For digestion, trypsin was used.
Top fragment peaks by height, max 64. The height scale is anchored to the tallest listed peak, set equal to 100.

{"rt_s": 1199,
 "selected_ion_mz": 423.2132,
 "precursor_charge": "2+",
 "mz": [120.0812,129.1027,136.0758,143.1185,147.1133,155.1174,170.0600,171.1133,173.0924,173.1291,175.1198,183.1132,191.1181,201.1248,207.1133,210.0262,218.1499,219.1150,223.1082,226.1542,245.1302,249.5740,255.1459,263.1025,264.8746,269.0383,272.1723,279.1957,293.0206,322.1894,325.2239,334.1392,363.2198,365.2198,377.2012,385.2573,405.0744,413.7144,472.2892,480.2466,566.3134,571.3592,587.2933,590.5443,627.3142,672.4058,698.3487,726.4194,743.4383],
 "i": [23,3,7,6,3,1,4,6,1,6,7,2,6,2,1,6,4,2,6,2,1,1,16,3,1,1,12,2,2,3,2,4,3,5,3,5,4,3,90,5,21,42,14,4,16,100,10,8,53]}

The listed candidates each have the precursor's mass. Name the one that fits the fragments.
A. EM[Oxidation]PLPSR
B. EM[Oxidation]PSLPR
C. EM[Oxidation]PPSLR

B
Matched b and y fragment ions: 2 for A, 4 for B and 2 for C.

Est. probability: 0.95
What each peak is: 472.2892 [y4], 255.1459 [y2-NH3], 272.1723 [y2], 175.1198 [y1], 385.2573 [y3]